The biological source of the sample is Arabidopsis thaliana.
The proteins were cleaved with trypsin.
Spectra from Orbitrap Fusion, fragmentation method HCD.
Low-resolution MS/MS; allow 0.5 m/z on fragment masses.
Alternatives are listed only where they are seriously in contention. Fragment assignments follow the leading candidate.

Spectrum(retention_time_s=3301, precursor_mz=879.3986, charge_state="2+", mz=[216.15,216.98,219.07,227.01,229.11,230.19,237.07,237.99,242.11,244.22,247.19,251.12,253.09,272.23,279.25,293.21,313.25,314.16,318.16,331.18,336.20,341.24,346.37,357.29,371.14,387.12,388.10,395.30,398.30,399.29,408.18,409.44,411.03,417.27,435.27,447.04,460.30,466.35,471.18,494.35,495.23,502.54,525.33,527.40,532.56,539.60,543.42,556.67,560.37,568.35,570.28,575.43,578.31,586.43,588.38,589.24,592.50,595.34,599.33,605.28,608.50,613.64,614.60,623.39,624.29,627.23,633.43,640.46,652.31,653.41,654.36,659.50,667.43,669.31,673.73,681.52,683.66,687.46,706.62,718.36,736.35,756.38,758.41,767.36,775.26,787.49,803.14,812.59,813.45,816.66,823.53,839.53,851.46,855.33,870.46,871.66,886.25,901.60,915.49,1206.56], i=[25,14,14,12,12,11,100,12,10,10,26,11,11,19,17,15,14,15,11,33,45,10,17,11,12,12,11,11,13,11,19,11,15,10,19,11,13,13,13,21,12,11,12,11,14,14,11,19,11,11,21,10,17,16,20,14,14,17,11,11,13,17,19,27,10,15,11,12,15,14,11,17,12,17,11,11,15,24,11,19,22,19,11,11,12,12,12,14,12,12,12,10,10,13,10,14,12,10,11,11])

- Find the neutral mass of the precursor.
  Taking the proton mass 1.00728 off the m/z and then multiplying by 2 gives 1756.783 Da.

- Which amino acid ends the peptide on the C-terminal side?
  A = alanine.

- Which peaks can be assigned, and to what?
  237.07 = y2, 336.20 = y3, 435.27 = y4, 216.15 = b2, 331.18 = b3, 494.35 = b4, 623.39 = b5, 736.35 = b6, 318.16 = y3-H2O, 417.27 = y4-H2O, 313.25 = b3-H2O, 314.16 = b3-NH3, 605.28 = b5-H2O, 718.36 = b6-H2O, 1206.56 = b12-H2O, 870.46 = precursor-H2O^2, 624.29 = b5 iso1

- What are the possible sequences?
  {"SQDYEIGDGTTGVVVM[Oxidation]A": "99%"}

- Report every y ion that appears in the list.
  y2, y3 and y4.

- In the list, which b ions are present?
  b2, b3, b4, b5 and b6.